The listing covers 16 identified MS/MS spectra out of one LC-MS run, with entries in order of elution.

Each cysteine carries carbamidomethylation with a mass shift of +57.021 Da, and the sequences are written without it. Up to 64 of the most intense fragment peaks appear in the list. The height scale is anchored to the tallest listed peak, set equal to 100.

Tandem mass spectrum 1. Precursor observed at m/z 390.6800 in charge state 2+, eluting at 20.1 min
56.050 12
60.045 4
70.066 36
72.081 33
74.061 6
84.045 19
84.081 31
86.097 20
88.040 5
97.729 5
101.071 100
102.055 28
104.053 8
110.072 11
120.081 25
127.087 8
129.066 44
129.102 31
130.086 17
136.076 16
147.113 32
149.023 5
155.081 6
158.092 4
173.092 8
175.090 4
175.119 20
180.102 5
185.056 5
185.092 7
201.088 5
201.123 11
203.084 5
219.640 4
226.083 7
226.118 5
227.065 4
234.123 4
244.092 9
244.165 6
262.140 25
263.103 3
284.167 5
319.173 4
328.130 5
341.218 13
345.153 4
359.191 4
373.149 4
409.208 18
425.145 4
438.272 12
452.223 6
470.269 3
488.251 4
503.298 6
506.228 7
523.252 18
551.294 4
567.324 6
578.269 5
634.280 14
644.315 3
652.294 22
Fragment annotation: 147.113 [y1], 262.140 [y2], 409.208 [y3], 523.252 [y4], 652.294 [y5], 129.066 [b2], 129.102 [y1-H2O], 130.086 [y1-NH3], 506.228 [y4-NH3], 634.280 [y5-H2O], 101.071 [a2], 84.045 [imm E-H2O], 84.081 [imm K-NH3], 88.040 [imm D], 102.055 [imm E], 120.081 [imm F]
Ranking:
- GAENFDK, almost certain, 99%
Calculated mass: 779.3450 Da | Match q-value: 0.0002 | Neutral mass: 779.345 Da | Order not fixed by the main ion series: G1-A2

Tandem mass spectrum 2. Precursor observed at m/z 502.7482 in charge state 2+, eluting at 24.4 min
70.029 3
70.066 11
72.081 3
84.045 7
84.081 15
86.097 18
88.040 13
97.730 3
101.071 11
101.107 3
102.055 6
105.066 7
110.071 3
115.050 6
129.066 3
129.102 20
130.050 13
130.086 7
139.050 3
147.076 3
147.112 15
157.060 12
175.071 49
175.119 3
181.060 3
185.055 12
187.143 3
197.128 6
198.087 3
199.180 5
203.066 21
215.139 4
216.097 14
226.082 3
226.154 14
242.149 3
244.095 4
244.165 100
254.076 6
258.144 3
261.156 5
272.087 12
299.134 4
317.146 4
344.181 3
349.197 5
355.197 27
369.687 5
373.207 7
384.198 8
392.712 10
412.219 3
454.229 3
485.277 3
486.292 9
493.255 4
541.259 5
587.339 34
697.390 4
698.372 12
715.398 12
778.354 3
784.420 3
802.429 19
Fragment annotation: 147.112 [y1], 244.165 [y2], 373.207 [y3], 486.292 [y4], 587.339 [y5], 715.398 [y6], 802.429 [y7], 203.066 [b2], 129.102 [y1-H2O], 130.086 [y1-NH3], 226.154 [y2-H2O], 355.197 [y3-H2O], 697.390 [y6-H2O], 698.372 [y6-NH3], 349.197 [y6-H2O²⁺], 784.420 [y7-H2O], 392.712 [y7-H2O²⁺], 185.055 [b2-H2O], 272.087 [b3-H2O], 88.040 [a1], 175.071 [a2], 187.143 [int. TL-CO], 197.128 [int. TL-H2O], 198.087 [int. SQ-H2O], 215.139 [int. TL], 216.097 [int. SQ], 299.134 [int. SQT-H2O], 317.146 [int. SQT], 344.181 [int. TLE], 70.066 [imm P], 84.045 [imm E-H2O], 84.081 [imm K-NH3], 86.097 [imm L/I], 101.071 [imm Q], 101.107 [imm K], 102.055 [imm E]
Ranking:
- DSSQTLEPK, almost certain, 99%
Calculated mass: 1003.4822 Da | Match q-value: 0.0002 | Neutral mass: 1003.482 Da | Order not fixed by the main ion series: D1-S2

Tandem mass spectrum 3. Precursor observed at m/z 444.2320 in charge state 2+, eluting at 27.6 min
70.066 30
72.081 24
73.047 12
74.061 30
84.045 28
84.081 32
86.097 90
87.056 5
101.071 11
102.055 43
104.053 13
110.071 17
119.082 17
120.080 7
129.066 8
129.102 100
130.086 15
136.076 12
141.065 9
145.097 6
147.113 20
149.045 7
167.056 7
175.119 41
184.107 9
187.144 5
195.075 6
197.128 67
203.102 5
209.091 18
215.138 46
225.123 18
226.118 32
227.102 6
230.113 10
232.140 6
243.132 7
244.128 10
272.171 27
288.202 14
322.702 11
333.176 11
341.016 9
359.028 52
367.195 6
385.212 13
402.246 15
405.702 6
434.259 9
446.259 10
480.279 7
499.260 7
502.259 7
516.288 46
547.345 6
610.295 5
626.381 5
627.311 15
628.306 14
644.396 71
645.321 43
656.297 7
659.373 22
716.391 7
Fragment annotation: 175.119 [y1], 288.202 [y2], 402.246 [y3], 516.288 [y4], 243.132 [b2], 499.260 [y4-NH3], 628.306 [y5-NH3], 225.123 [b2-H2O], 102.055 [a1], 215.138 [a2], 84.045 [imm E-H2O], 86.097 [imm L/I], 87.056 [imm N]
Ranking:
- ELENNIR, highly likely, 90%
Calculated mass: 886.4508 Da | Neutral mass: 886.449 Da | Order not fixed by the main ion series: E1-L2

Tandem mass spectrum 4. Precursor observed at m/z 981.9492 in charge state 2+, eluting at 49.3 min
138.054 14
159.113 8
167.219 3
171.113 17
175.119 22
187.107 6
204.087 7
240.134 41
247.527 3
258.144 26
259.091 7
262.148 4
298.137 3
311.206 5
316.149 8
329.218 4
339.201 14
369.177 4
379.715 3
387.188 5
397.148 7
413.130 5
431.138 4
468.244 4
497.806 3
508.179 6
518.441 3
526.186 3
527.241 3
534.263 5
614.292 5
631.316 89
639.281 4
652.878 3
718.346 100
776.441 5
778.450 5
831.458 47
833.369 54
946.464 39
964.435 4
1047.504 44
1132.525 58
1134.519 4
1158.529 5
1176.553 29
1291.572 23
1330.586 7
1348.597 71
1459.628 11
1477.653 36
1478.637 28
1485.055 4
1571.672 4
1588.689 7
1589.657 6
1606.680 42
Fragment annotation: 175.119 [y1], 262.148 [y2], 534.263 [y5], 631.316 [y6], 718.346 [y7], 833.369 [y8], 946.464 [y9], 1047.504 [y10], 1176.553 [y11], 1291.572 [y12], 1348.597 [y13], 1477.653 [y14], 1606.680 [y15], 171.113 [b2], 258.144 [b3], 614.292 [y6-NH3], 1158.529 [y11-H2O], 1330.586 [y13-H2O], 1459.628 [y14-H2O], 1589.657 [y15-NH3], 240.134 [b3-H2O], 339.201 [b4-H2O], 468.244 [b5-H2O], 159.113 [int. SV-CO], 187.107 [int. SV], 259.091 [int. EE], 298.137 [int. SVE-H2O], 316.149 [int. SVE], 387.188 [int. ASVE], 431.138 [int. EEGD]
Ranking:
- VASVEEGDETLDSPGSQSR, almost certain, 99%
Calculated mass: 1961.8814 Da | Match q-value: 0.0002 | Neutral mass: 1961.884 Da | Order not fixed by the main ion series: V1-A2, G15-Q17

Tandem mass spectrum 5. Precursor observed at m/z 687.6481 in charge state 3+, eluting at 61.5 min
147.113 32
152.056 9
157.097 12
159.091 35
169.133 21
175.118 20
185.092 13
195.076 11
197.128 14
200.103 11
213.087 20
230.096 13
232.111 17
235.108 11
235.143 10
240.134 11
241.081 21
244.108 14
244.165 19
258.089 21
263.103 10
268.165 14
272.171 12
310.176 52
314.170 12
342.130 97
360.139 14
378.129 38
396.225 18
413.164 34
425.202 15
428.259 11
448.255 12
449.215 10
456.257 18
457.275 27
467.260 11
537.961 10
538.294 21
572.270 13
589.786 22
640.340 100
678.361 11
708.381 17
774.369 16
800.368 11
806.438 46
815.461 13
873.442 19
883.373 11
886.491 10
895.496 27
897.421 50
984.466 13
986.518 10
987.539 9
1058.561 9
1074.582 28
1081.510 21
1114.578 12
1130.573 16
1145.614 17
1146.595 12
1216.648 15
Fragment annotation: 175.118 [y1], 272.171 [y2], 456.257 [y4], 640.340 [y6], 800.368 [y7], 897.421 [y8], 449.215 [y8²⁺], 984.466 [y9], 1081.510 [y10], 589.786 [y11²⁺], 244.108 [b2], 883.373 [b9], 159.091 [imm W]
Ranking:
- GWGQQDGPGPPSPCPSPSPR, almost certain, 99%
Calculated mass: 2059.9170 Da | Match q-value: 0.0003 | Neutral mass: 2059.922 Da | Order not fixed by the main ion series: G1-W2, G3-G9, P15-S16, P17-S18

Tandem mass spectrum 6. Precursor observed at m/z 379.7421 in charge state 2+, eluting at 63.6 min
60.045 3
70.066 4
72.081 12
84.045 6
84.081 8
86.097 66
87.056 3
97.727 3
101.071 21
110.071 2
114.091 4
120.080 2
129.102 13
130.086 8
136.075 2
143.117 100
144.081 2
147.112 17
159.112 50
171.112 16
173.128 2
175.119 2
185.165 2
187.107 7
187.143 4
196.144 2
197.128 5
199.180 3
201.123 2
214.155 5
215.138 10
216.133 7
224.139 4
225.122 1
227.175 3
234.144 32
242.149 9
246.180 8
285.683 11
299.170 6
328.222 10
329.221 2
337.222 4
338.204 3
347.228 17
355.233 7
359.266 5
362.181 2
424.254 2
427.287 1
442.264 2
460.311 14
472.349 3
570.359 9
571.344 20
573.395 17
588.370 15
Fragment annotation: 147.112 [y1], 234.144 [y2], 347.228 [y3], 460.311 [y4], 588.370 [y5], 171.112 [b2], 299.170 [b3], 129.102 [y1-H2O], 130.086 [y1-NH3], 216.133 [y2-H2O], 329.221 [y3-H2O], 570.359 [y5-H2O], 571.344 [y5-NH3], 285.683 [y5-H2O²⁺], 143.117 [a2], 173.128 [int. LS-CO], 199.180 [int. LL-CO], 201.123 [int. LS], 214.155 [int. LQ-CO], 227.175 [int. LL], 242.149 [int. LQ], 355.233 [int. LQL], 442.264 [int. QLLS], 60.045 [imm S], 84.045 [imm Q-NH3], 84.081 [imm K-NH3], 86.097 [imm L/I], 101.071 [imm Q]
Ranking:
- GLQLLSK, almost certain, 99%
Calculated mass: 757.4698 Da | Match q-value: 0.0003 | Neutral mass: 757.470 Da | Order not fixed by the main ion series: G1-L2

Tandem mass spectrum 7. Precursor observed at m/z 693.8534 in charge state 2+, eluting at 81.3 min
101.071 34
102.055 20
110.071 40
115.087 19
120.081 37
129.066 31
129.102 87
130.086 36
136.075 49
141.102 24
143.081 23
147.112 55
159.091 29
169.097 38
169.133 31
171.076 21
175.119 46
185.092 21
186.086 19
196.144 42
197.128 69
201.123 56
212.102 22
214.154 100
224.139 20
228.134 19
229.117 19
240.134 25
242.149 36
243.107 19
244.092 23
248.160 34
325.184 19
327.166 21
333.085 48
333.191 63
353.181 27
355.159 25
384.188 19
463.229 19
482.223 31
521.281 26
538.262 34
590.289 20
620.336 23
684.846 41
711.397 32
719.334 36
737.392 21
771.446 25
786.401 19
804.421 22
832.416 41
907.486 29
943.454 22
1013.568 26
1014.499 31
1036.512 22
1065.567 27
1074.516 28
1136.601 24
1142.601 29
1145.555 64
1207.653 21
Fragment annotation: 147.112 [y1], 333.191 [y2], 590.289 [y4], 719.334 [y5], 832.416 [y6], 1074.516 [y8], 1145.555 [y9], 242.149 [b2], 129.102 [y1-H2O], 130.086 [y1-NH3], 943.454 [y7-NH3], 224.139 [b2-H2O], 538.262 [b5-NH3], 101.071 [a1], 214.154 [a2], 684.846 [p-H2O²⁺], 102.055 [imm E], 159.091 [imm W]
Ranking:
- QIANQLEQEWK, almost certain, 99%
Calculated mass: 1385.6939 Da | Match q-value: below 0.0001 | Neutral mass: 1385.692 Da | Order not fixed by the main ion series: Q1-I2, N4-Q5, Q8-E9

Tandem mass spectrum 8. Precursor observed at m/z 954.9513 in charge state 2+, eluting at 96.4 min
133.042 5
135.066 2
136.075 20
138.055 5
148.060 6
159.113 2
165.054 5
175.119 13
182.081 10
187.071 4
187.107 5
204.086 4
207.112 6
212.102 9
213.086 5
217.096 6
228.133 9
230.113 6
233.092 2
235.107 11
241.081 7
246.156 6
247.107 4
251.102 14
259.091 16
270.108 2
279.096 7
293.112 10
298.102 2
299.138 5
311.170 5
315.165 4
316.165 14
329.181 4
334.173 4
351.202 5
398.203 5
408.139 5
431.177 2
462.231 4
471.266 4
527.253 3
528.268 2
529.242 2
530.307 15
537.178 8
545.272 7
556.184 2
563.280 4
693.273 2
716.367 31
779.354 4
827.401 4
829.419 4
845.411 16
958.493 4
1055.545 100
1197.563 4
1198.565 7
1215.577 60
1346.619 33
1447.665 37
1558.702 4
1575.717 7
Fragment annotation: 175.119 [y1], 246.156 [y2], 530.307 [y5], 716.367 [y7], 845.411 [y8], 958.493 [y9], 1055.545 [y10], 1215.577 [y11], 1346.619 [y12], 1447.665 [y13], 1575.717 [y14], 235.107 [b2], 334.173 [b3], 462.231 [b4], 563.280 [b5], 827.401 [y8-H2O], 1197.563 [y11-H2O], 1558.702 [y14-NH3], 779.354 [y14-H2O²⁺], 217.096 [b2-H2O], 316.165 [b3-H2O], 545.272 [b5-H2O], 207.112 [a2], 159.113 [int. SV-CO], 187.071 [int. EG], 187.107 [int. SV], 212.102 [int. QT-H2O], 228.133 [int. VQ], 230.113 [int. QT], 311.170 [int. VQT-H2O], 315.165 [int. SVQ], 329.181 [int. VQT], 133.042 [imm C(cam)]
Ranking:
- FSVQTMCPIEGEGNIAR, almost certain, 99%
Calculated mass: 1907.8870 Da | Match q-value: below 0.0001 | Neutral mass: 1907.888 Da | Order not fixed by the main ion series: F1-S2, G11-E12, G13-I15

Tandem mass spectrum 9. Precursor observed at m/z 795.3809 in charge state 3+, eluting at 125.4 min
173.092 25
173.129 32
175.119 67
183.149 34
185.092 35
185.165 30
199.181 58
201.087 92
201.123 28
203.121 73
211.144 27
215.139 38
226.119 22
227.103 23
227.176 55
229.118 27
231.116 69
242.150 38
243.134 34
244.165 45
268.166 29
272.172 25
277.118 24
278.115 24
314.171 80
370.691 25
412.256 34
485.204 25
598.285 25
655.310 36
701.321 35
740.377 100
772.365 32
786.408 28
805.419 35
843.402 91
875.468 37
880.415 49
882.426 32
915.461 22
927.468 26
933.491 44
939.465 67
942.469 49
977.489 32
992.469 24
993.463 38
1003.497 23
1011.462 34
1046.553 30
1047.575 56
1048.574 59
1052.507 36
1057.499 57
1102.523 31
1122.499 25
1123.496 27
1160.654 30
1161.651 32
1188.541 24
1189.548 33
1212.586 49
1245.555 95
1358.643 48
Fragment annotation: 244.165 [y2], 412.256 [y4], 242.150 [y5²⁺], 740.377 [y7], 370.691 [y7²⁺], 1212.586 [y12], 227.103 [b2], 485.204 [b4-H2O], 598.285 [b5-H2O], 655.310 [b6-H2O]
Ranking:
- EPFELGELEQPNGGFPCAPAPK, highly likely, 90%
Calculated mass: 2383.1154 Da | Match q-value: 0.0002 | Neutral mass: 2383.121 Da | Order not fixed by the main ion series: E1-P2, F3-Q10, P11-F15, P16-C17, P19-A20, P21-K22

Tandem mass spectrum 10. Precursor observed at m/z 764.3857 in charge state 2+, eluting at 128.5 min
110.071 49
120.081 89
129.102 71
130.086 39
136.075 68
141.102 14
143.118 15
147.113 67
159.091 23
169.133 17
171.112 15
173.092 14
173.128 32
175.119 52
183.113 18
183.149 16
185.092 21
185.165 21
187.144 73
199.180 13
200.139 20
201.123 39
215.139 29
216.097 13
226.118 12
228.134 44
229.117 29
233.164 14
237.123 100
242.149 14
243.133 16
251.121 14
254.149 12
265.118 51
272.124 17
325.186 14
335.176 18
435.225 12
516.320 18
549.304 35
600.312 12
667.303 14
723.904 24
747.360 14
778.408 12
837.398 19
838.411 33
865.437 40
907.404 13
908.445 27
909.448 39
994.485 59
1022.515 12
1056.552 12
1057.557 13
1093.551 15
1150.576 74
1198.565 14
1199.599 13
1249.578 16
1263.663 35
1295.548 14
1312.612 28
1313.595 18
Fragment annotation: 175.119 [y1], 516.320 [y4], 778.408 [y6], 865.437 [y7], 994.485 [y8], 1093.551 [y9], 1150.576 [y10], 1263.663 [y11], 265.118 [b2], 435.225 [b4], 237.123 [a2], 120.081 [imm F], 136.075 [imm Y]
Ranking:
- TYLGVESFDEVLR, almost certain, 99%
Calculated mass: 1526.7617 Da | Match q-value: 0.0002 | Neutral mass: 1526.757 Da | Order not fixed by the main ion series: T1-Y2, F8-D9, E10-L12

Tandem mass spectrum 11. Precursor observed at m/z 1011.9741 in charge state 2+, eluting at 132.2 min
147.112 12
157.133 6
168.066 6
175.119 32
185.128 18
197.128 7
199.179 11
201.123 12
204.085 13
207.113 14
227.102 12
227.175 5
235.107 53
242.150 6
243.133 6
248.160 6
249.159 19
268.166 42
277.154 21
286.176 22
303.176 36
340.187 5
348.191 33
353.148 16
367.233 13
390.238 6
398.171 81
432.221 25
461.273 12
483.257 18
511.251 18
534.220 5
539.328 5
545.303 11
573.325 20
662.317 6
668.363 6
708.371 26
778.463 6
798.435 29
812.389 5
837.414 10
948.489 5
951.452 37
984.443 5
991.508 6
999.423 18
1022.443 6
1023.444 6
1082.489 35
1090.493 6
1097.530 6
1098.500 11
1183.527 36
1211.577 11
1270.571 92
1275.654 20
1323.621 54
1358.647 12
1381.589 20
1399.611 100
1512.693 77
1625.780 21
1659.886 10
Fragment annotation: 175.119 [y1], 303.176 [y2], 432.221 [y3], 545.303 [y4], 708.371 [y5], 837.414 [y6], 951.452 [y7], 1082.489 [y8], 1183.527 [y9], 1270.571 [y10], 1399.611 [y11], 1512.693 [y12], 1625.780 [y13], 235.107 [b2], 398.171 [b3], 511.251 [b4], 1381.589 [y11-H2O], 207.113 [a2], 483.257 [a4], 199.179 [int. LL-CO], 227.175 [int. LL], 243.133 [int. LE], 249.159 [int. YL-CO], 277.154 [int. YL], 348.191 [int. AYL], 390.238 [int. YLL], 461.273 [int. AYLL]
Ranking:
- YAYLLESTMNEYIEQR, almost certain, 99%
Calculated mass: 2021.9404 Da | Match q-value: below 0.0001 | Neutral mass: 2021.934 Da | Order not fixed by the main ion series: Y1-A2

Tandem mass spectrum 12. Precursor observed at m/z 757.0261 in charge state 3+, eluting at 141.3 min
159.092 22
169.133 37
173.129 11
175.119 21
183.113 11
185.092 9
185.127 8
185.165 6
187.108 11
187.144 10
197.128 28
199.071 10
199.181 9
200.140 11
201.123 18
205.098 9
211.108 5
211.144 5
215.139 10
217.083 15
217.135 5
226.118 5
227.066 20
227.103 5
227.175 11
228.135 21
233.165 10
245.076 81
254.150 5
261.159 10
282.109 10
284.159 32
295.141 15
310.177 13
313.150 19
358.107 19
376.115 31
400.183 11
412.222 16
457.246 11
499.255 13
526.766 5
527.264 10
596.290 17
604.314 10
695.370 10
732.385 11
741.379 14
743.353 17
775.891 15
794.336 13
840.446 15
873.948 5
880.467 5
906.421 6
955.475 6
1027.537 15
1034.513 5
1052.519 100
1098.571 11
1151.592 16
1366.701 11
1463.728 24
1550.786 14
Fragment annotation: 310.177 [y2], 457.246 [y3], 604.314 [y4], 741.379 [y5], 840.446 [y6], 955.475 [y7], 1052.519 [y8], 526.766 [y8²⁺], 1151.592 [y9], 1366.701 [y11], 1463.728 [y12], 1550.786 [y13], 775.891 [y13²⁺], 873.948 [y15²⁺], 245.076 [b2], 376.115 [b3], 1034.513 [y8-H2O], 227.066 [b2-H2O], 358.107 [b3-H2O], 217.083 [a2], 169.133 [int. PV-CO], 185.092 [int. SP], 187.108 [int. VS], 197.128 [int. PV], 200.140 [int. QV-CO], 228.135 [int. QV], 284.159 [int. PVS], 295.141 [int. PSQ-H2O], 313.150 [int. PSQ], 400.183 [int. SPSQ], 412.222 [int. PSQV], 743.353 [int. PDVHFF]
Ranking:
- EDMFPVSPSQVPDVHFFYK, almost certain, 99%
Calculated mass: 2268.0561 Da | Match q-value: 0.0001 | Neutral mass: 2268.056 Da | Order not fixed by the main ion series: E1-D2, P5-V6, S9-Q10, Y18-K19

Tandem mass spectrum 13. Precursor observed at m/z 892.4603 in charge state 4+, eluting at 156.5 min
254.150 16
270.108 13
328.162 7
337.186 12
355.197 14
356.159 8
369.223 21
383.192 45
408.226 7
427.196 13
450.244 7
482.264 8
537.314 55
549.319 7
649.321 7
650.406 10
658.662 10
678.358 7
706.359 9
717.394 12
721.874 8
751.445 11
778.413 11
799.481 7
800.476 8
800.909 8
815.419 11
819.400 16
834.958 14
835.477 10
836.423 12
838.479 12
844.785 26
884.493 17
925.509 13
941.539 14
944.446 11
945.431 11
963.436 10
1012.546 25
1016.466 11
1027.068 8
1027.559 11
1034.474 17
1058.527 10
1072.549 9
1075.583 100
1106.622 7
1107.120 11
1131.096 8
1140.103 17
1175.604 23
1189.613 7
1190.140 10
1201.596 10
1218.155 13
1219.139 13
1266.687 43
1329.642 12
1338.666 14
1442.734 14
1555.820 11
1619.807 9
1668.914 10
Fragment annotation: 369.223 [y3], 537.314 [y5], 751.445 [y7], 838.479 [y8], 925.509 [y9], 1012.546 [y10], 1175.604 [y11], 1338.666 [y12], 819.400 [b16²⁺], 1058.527 [b22²⁺], 356.159 [b3-H2O], 427.196 [b4-H2O], 337.186 [int. APPA], 355.197 [int. PSLG], 408.226 [int. PPAAA]
Ranking:
- EPFAPSLGSAFHLPDAPPAAAALYYSSSTLPAPPR, highly likely, 90%
Calculated mass: 3565.7882 Da | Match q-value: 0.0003 | Neutral mass: 3565.812 Da | Order not fixed by the main ion series: E1-A16, P17-A22, T29-L30, P31-A32, P33-R35
Likely co-fragmented peptide: ITFTGEADQAPGVEPGDIVLLLQEKEHEVFQR, charge 4, m/z 892.21; its peaks: 450.244 [y3], 649.321 [b6], 678.358 [y5], 815.419 [y6], 963.436 [b9], 1034.474 [b10], 1072.549 [y8], 1201.596 [y9], 1442.734 [y11], 1555.820 [y12], 1668.914 [y13]

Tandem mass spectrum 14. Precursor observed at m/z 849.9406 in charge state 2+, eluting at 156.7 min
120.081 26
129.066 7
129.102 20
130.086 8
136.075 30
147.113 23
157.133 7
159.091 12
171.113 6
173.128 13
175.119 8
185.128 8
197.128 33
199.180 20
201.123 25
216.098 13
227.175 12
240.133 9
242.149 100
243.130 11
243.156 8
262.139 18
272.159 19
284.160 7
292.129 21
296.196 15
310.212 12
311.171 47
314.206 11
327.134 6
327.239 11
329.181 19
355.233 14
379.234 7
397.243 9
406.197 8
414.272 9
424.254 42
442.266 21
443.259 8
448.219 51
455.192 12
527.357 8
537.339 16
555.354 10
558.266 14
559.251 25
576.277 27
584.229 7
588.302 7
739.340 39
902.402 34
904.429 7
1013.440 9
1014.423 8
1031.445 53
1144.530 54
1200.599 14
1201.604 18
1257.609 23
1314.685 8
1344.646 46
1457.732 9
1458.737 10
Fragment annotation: 147.113 [y1], 262.139 [y2], 448.219 [y3], 576.277 [y4], 739.340 [y5], 902.402 [y6], 1031.445 [y7], 1144.530 [y8], 1257.609 [y9], 1344.646 [y10], 1457.732 [y11], 129.066 [b2], 242.149 [b3], 355.233 [b4], 442.266 [b5], 555.354 [b6], 129.102 [y1-H2O], 130.086 [y1-NH3], 558.266 [y4-H2O], 559.251 [y4-NH3], 1013.440 [y7-H2O], 1014.423 [y7-NH3], 424.254 [b5-H2O], 537.339 [b6-H2O], 327.239 [a4], 414.272 [a5], 527.357 [a6], 157.133 [int. AL-CO], 173.128 [int. LS-CO], 185.128 [int. AL], 199.180 [int. LL-CO], 201.123 [int. LS], 227.175 [int. LL], 292.129 [int. YQ], 296.196 [int. LLS-H2O], 314.206 [int. LLS], 327.134 [int. YY], 406.197 [int. IEY], 455.192 [int. YYQ], 136.075 [imm Y], 159.091 [imm W], 1458.737 [y11 M+1]
Ranking:
- GALLSLIEYYQWDK, almost certain, 99%
Calculated mass: 1697.8665 Da | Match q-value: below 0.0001 | Neutral mass: 1697.867 Da | Order not fixed by the main ion series: G1-A2

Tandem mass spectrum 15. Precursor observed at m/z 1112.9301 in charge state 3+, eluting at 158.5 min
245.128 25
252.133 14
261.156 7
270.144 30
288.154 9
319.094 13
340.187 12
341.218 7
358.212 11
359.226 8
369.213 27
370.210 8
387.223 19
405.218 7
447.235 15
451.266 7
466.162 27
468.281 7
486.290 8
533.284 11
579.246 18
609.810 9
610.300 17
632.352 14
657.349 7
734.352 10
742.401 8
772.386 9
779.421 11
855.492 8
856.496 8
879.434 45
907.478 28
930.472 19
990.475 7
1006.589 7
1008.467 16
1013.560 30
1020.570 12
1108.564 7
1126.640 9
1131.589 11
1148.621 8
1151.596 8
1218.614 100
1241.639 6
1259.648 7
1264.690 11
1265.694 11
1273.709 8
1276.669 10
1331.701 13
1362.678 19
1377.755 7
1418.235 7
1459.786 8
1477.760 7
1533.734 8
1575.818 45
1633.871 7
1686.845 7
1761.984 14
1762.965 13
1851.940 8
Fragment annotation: 261.156 [y2], 447.235 [y3], 610.300 [y4], 879.434 [y7], 1008.467 [y8], 1218.614 [y10], 609.810 [y10²⁺], 1331.701 [y11], 1575.818 [y13], 1241.639 [y21²⁺], 288.154 [b3], 387.223 [b4], 486.290 [b5], 742.401 [b7], 855.492 [b8], 1761.984 [b16], 990.475 [y8-H2O], 657.349 [y11-H2O²⁺], 1686.845 [y14-NH3], 270.144 [b3-H2O], 369.213 [b4-H2O], 468.281 [b5-H2O], 359.226 [a4], 245.128 [int. PF], 340.187 [int. PIE], 358.212 [int. PFL], 370.210 [int. QQL], 533.284 [int. PAVHQ], 632.352 [int. PAVHQV], 856.496 [b8 M+1]
Ranking:
- VTSVVQQLPAVHQVFQPFLPIEPTAYWNK, highly likely, 90%
Calculated mass: 3335.7707 Da | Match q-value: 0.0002 | Neutral mass: 3335.768 Da | Order not fixed by the main ion series: V1-S3, P9-Q16, P17-F18, P20-I21, P23-A25, N28-K29

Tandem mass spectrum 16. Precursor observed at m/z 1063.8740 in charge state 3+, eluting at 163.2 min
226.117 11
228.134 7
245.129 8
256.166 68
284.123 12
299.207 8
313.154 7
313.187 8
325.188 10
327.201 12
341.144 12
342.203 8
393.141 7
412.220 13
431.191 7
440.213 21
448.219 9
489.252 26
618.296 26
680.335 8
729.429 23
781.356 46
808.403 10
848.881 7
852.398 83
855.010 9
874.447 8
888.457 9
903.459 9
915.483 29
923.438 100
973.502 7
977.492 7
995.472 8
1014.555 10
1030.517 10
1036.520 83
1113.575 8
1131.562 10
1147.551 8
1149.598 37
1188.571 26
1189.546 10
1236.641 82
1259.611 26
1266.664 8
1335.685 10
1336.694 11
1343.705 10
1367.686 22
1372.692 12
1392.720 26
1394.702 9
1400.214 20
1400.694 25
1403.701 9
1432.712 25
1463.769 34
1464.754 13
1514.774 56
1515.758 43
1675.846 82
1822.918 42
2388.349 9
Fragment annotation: 489.252 [y3], 245.129 [y3²⁺], 618.296 [y4], 781.356 [y5], 852.398 [y6], 923.438 [y7], 1036.520 [y8], 1149.598 [y9], 1236.641 [y10], 1335.685 [y11], 1392.720 [y12], 1463.769 [y13], 1675.846 [y15], 1822.918 [y16], 1403.701 [y25²⁺], 256.166 [b3], 327.201 [b4], 903.459 [b10], 1131.562 [b12], 1367.686 [b14], 1514.774 [b15], 977.492 [b20²⁺], 1394.702 [y25-H2O²⁺], 1515.758 [y28-NH3²⁺], 1113.575 [b12-H2O], 299.207 [a4], 228.134 [int. AGV], 284.123 [int. PDA], 313.187 [int. ALAG], 341.144 [int. PDAG], 342.203 [int. ILD], 431.191 [int. FPDA], 440.213 [int. PDAGV], 1336.694 [y11 M+1]
Ranking:
- AALAGGTTM[Oxidation]ILDHVFPDAGVSLLAAYEQWR, almost certain, 99%
Calculated mass: 3188.5965 Da | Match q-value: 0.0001 | Neutral mass: 3188.600 Da | Order not fixed by the main ion series: A1-L3, G6-I10, L11-D12, H13-V14, P16-D17, Q28-R30

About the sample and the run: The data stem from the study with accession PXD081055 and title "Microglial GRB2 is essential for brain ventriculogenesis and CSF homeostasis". Taxonomy: Mus musculus. The sample: material: whole brain; genotype: microglia-specific Grb2 knockout (Cx3cr1-Cre Grb2 fl/fl); health: hydrocephalus. Digestion of the proteins employed trypsin. Measured on Q Exactive Plus (HCD).